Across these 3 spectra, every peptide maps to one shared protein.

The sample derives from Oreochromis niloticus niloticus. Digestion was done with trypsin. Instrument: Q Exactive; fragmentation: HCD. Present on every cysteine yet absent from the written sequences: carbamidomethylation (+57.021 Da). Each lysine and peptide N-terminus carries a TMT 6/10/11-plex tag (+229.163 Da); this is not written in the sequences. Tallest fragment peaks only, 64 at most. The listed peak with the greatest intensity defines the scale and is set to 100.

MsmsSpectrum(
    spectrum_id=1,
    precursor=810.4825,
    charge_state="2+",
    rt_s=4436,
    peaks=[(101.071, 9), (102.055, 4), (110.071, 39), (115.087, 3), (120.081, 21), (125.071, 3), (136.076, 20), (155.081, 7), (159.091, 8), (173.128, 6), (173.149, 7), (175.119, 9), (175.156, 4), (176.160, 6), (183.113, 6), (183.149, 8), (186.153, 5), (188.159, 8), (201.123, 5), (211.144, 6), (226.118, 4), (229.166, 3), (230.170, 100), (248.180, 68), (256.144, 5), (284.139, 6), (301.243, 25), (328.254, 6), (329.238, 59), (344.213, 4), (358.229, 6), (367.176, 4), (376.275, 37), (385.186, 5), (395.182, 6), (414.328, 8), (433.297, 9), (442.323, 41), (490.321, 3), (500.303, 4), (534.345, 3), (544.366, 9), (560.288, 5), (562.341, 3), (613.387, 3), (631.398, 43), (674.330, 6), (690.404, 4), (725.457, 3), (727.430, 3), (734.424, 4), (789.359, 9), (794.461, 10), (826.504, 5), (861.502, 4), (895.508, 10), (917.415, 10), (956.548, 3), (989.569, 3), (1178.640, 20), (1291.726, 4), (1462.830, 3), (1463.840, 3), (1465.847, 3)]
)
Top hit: VLPWTYPTGK
Certainty: 0.99
Also possible: none in contention
Ion assignments: [(136.076, "Imm-Y"), (159.091, "Imm-W"), (183.149, "internal LP-CO"), (211.144, "internal LP"), (230.170, "cleaved tag"), (256.144, "internal PW-CO"), (284.139, "internal PW"), (301.243, "a1"), (329.238, "b1"), (367.176, "internal PWT-H2O"), (376.275, "y1"), (385.186, "internal PWT"), (414.328, "a2"), (433.297, "y2"), (442.323, "b2"), (534.345, "y3"), (613.387, "y4-H2O"), (631.398, "y4"), (725.457, "b4"), (794.461, "y5"), (826.504, "b5"), (895.508, "y6"), (989.569, "b6"), (1178.640, "y8"), (1291.726, "y9")]

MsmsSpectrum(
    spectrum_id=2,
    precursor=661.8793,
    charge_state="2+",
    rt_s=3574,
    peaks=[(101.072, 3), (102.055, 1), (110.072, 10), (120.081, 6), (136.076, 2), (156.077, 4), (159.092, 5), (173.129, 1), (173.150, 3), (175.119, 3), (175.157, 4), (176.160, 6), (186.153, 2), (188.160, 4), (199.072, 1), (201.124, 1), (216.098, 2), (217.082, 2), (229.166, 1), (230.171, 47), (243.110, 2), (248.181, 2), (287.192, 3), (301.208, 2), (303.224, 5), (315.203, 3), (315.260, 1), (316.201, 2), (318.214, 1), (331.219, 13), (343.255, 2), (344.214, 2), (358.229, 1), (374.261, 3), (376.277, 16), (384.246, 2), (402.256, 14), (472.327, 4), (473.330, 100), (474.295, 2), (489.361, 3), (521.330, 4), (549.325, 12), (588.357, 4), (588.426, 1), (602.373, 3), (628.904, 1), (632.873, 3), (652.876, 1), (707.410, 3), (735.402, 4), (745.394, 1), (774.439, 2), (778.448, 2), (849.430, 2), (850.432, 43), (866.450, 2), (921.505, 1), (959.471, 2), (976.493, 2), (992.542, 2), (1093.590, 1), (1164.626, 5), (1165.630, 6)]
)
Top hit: TAFWDPK
Certainty: 0.99
Also possible: none in contention
Ion assignments: [(120.081, "Imm-F"), (159.092, "Imm-W"), (230.171, "cleaved tag"), (303.224, "a1"), (331.219, "b1"), (374.261, "a2"), (376.277, "y1"), (384.246, "b2-H2O"), (402.256, "b2"), (473.330, "y2"), (521.330, "a3"), (549.325, "b3"), (588.357, "y3"), (652.876, "precursor-H2O^2"), (707.410, "a4"), (735.402, "b4"), (774.439, "y4"), (850.432, "b5"), (921.505, "y5"), (992.542, "y6")]

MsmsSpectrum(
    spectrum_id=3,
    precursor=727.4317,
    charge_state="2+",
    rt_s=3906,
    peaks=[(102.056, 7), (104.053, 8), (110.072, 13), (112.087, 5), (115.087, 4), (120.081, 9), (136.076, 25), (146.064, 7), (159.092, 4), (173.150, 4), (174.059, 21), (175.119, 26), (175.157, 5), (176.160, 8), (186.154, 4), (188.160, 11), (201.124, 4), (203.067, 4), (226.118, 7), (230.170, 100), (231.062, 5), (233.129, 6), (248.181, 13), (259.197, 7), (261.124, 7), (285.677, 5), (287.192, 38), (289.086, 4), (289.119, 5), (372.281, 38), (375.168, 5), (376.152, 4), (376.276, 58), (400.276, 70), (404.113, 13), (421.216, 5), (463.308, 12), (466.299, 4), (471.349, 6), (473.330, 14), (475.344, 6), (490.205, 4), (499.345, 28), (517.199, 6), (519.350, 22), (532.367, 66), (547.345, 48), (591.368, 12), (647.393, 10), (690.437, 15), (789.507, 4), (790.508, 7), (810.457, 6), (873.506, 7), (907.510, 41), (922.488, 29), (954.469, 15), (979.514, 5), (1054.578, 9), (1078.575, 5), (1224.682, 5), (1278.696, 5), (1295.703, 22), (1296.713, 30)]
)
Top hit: GLFPYDGVK
Certainty: 0.90
Also possible: none in contention
Ion assignments: [(120.081, "Imm-F"), (136.076, "Imm-Y"), (230.170, "cleaved tag"), (233.129, "internal PY-CO"), (259.197, "a1"), (261.124, "internal PY"), (287.192, "b1"), (372.281, "a2"), (376.152, "internal PYD"), (376.276, "y1"), (400.276, "b2"), (475.344, "y2"), (519.350, "a3"), (532.367, "y3"), (547.345, "b3"), (647.393, "y4"), (810.457, "y5"), (907.510, "y6"), (922.488, "b6"), (979.514, "b7"), (1054.578, "y7"), (1078.575, "b8")]
Probable second peptide in the scan: GLVPYNYLER [z=2] - y1 175.119, b3 499.345, b6 873.506, y7 954.469, b9 1278.696

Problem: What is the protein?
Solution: Glycogen debranching enzyme (AGL, A0A669CAN1).